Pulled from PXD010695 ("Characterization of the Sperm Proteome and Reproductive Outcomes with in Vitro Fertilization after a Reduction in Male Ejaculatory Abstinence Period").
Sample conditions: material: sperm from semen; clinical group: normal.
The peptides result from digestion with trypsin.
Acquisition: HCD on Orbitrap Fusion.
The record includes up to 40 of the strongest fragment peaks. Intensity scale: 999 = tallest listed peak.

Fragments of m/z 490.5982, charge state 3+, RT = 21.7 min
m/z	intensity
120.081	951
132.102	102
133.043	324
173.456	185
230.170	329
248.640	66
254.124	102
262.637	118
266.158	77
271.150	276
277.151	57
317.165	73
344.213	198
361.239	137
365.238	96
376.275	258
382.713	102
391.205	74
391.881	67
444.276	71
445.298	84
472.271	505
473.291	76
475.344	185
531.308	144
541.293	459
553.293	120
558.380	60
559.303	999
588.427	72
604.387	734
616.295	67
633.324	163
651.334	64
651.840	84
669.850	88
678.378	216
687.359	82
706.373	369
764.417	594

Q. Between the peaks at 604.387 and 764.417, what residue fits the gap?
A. The spacing of 160.030 matches cysteine (C) with carbamidomethylation, whose residue mass is 160.031.

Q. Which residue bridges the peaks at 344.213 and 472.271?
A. The residue mass of glutamine (Q) is 128.059, which matches the gap of 128.058.

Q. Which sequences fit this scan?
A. [TMT6plex]-NQSFC[Carbamidomethyl]N[Deamidated]K[TMT6plex]I (confidence 0.99)

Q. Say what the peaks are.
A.
- immonium F, 120.081
- y1, 132.102
- immonium C(cam), 133.043
- intact tag, 230.170
- b1, 344.213
- y4^2, 382.713
- a2, 444.276
- int(N[Deamidated]K[TMT6plex]-CO), 445.298
- b2, 472.271
- int(N[Deamidated]K[TMT6plex]), 473.291
- a3, 531.308
- b3-H2O, 541.293
- b3, 559.303
- y3, 604.387
- int(C[Carbamidomethyl]N[Deamidated]K[TMT6plex]), 633.324
- b7^2, 669.850
- a4, 678.378
- b4, 706.373
- y4, 764.417

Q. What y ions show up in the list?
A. y1, y3 and y4.

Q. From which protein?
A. Acrosomal protein SP-10 (ACRV1, P26436), residues 258 to 265.

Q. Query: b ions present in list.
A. b1, b2, b3, b4 and b7.